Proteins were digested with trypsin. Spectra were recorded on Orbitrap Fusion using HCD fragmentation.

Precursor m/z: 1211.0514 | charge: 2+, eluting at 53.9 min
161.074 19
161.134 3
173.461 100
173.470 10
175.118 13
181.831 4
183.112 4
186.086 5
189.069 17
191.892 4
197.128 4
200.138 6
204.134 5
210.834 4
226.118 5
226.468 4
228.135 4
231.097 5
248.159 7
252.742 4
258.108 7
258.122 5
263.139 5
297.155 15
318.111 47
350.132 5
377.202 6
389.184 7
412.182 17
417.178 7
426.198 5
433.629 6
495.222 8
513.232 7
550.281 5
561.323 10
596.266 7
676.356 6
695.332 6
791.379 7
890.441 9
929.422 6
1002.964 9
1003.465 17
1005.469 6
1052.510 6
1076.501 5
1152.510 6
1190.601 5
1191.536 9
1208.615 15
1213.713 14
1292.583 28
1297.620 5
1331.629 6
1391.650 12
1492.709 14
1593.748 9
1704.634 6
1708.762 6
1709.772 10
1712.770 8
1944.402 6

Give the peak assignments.
y2 +TK 248.16
y3 +E 377.20
y5 +AL 561.32
y6 +D 676.36
y7 +D 791.38
y8 +V 890.44
y9 +D 1005.47
y10 +A 1076.50
y11 +D 1191.54
y11²⁺ 596.27
y12 +T 1292.58
y13 +V 1391.65
y14 +T 1492.71
y15 +T 1593.75
y16 +D 1708.76
y19²⁺ +PAQ 1002.96
y20²⁺ +V 1052.51
b2 +GM 189.07
b3 +E 318.11
b4 +V 417.18
a2 161.07
a4 389.18
internal VP 197.13
internal ET 231.10
internal PAQ 297.16
internal PAQD 412.18
internal PAQDT 513.23
y19²⁺+i 1003.47
y16+i 1709.77

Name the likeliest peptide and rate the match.
GMEVPAQDTTVTDADVDDALETK - very high, 99%

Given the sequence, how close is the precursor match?
A theoretical m/z of 1211.0523 puts the error at -0.8 ppm.